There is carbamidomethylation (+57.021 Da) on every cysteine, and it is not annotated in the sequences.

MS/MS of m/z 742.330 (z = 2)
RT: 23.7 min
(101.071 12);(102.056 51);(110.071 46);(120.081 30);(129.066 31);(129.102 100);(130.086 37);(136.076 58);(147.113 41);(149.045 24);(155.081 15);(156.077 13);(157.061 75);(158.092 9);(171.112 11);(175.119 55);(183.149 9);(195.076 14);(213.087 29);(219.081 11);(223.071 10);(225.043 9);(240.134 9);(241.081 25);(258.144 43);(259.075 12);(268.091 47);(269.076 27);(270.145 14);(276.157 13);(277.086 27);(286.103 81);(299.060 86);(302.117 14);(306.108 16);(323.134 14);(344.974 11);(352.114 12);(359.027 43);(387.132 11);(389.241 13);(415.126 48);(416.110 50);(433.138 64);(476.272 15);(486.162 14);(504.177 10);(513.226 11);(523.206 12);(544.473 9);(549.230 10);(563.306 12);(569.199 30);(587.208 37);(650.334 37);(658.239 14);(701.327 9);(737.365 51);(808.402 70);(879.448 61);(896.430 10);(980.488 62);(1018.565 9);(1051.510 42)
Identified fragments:
y1-H2O	129.102
y8	808.402
b3	433.138
y10	980.488
y9	879.448
y7	737.365
E immonium	102.056
b3-NH3	416.110
b3-H2O	415.126
y2-H2O	258.144
y11	1051.510
y1	147.113
y6	650.334
y1-NH3	130.086
b5-H2O	587.208
y4	476.272
b6-H2O	658.239
b4-H2O	486.162
y2	276.157
y3	389.241
y5	563.306
b4	504.177
Best hit: (carb)-Q(deam)EMATAASSSSLEK
Confidence: 99%
Alternative assignments: none in contention
Chemical formula: C58H98N16O27S; Theoretical neutral mass: 1482.6508 Da; Order taken from the database: Q1-M3

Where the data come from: Taxon: Homo sapiens. Recorded for this sample: strain: HUVEC (primary human umbilical vein endothelial cells); material: endothelial cells; treatment: interleukin 1-beta; extract: cytoplasmic fraction; method: Q Exactive, data-dependent acquisition, label-free. Fragmentation: HCD.